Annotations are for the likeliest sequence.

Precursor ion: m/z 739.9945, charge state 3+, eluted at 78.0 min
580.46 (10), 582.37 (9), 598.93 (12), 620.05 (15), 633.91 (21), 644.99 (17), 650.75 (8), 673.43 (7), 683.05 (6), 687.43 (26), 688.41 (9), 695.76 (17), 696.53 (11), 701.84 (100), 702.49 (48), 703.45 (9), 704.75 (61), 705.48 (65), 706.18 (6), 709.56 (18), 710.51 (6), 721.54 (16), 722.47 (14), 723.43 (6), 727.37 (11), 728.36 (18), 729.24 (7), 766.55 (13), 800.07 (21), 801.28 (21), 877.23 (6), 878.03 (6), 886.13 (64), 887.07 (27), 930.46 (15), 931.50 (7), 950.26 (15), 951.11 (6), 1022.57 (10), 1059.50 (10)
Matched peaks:
687.43 y5
930.46 y7
1059.50 y8
598.93 y9 2+
800.07 y12 2+
886.13 y14 2+
950.26 y15 2+
633.91 y15 3+
701.84 y17 3+
580.46 b10 2+
644.99 b11 2+
709.56 b12 2+
766.55 b13 2+
1022.57 b17 2+ or b9
688.41 y5 iso1
931.50 y7 iso1
Hits:
  DGFKGDLC(+57.02)EHEENPC(+71.04)QLR	35%
Neutral mass: 2216.962 Da

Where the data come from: Material from Homo sapiens was analysed. The sample: material: carotid atherosclerotic plaque tissue; clinical group: carotid atherosclerosis; method: SDS-PAGE in-gel tryptic digest, label-free LC-MS/MS; fraction: gel band 1. Protein cleavage by trypsin. The experiment used CID for fragmentation. Low-resolution MS/MS; allow 0.5 m/z on fragment masses.